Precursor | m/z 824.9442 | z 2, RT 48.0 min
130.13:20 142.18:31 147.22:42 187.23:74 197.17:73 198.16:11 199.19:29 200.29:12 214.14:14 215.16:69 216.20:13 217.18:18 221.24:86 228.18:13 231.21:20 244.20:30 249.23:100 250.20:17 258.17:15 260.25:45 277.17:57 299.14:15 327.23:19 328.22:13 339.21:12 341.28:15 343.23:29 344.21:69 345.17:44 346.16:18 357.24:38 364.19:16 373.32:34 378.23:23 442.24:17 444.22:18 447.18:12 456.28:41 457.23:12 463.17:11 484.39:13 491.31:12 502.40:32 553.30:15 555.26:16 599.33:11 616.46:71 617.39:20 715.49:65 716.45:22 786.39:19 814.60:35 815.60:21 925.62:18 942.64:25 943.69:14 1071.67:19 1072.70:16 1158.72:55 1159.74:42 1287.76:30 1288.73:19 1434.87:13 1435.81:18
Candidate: ITFESEQVVNELLK
Assignment confidence: secure, 99%
Mods: none
Cleavages seen: 12 of 13
From protein: RNA-binding protein squid isoform X1 (LOC408936, A0A7M7R4Y7)
Position in protein: 180-193
Species: Apis mellifera
Peptide ends: one end was not made by the enzyme
Order not shown by the fragments: I1-T2
Peaks accounted for: 130.13 = y1-NH3, 147.22 = y1, 187.23 = a2, 197.17 = b2-H2O, 215.16 = b2, 260.25 = y2, 344.21 = b3-H2O, 373.32 = y3, 484.39 = y4-H2O, 491.31 = b4, 502.40 = y4, 599.33 = y5-NH3, 616.46 = y5, 617.39 = y5 13C, 715.49 = y6, 716.45 = y6 13C, 814.60 = y7, 815.60 = y7 13C, 925.62 = y8-NH3, 942.64 = y8, 943.69 = y8 13C, 1071.67 = y9, 1072.70 = y9 13C, 1158.72 = y10, 1159.74 = y10 13C, 1287.76 = y11, 1288.73 = y11 13C, 1434.87 = y12

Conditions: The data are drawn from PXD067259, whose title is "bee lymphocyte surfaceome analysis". Sample: Apis mellifera. Hemolymph hemocytes pelleted, washed with EDTA-DPBS or EDTA-ABC, cell-surface shaving with trypsin 1 h at 37°C, supernatant further digested 16 h, Omix tip cleanup; nano LC (uPAC column) on Orbitrap Exploris 240, 60 min DDA shotgun. Conditions of this sample: material: hemocytes; extract: cell-surface tryptic shaving peptides. Enzyme used for proteolysis: trypsin. Tandem mass spectra were obtained on Orbitrap Exploris 240 by means of HCD fragmentation. Fragment tolerance: 0.5 m/z.